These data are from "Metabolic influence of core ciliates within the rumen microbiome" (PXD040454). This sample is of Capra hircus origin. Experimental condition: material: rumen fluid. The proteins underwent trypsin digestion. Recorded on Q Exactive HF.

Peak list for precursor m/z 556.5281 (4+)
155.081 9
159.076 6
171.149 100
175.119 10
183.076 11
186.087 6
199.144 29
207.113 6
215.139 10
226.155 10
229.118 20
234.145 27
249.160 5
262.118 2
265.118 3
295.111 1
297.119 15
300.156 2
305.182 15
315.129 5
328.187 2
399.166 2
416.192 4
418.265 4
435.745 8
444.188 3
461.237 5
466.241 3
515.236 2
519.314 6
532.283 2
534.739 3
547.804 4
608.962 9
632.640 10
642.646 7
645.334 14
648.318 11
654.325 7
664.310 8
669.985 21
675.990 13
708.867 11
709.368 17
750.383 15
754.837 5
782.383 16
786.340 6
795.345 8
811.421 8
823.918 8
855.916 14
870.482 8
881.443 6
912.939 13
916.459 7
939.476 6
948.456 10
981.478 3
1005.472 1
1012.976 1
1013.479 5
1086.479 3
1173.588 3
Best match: VVEANFM(+15.99)SRPHQEYTLASK [99%]
Elemental formula: C97H151N27O31S
Precursor error: +1.9 ppm
Share of listed intensity explained: 66%
Bonds covered: 13 of 18
Neutral mass: 2222.083 Da
Fragment ions:
y(2): 234.145
y(3): 305.182
y(4): 418.265
y(5): 519.314
y(7): 811.421
y(8): 939.476
y(10): 1173.588
y(12)^2: 708.867
y(13)^2: 782.383
y(14)^2: 855.916
y(15)^2: 912.939
y(15)^3: 608.962
y(16)^2: 948.456
y(16)^3: 632.640
y(17)^2: 1012.976
b(2): 199.144
b(3): 328.187
y(8)-H2O^2: 461.237
y(13)-CH4SO^2: 750.383
y(14)-CH4SO^2: 823.918
y(16)-CH4SO^2: 916.459
a(2): 171.149
int(AS): 159.076
int(AN): 186.087
int(TL): 215.139
int(VE): 229.118
int(NF): 262.118
int(YT): 265.118
int(FM(+15.99)): 295.111
int(EAN-H2O): 297.119
int(VEA): 300.156
int(EAN): 315.129
y(12)^2 M+1: 709.368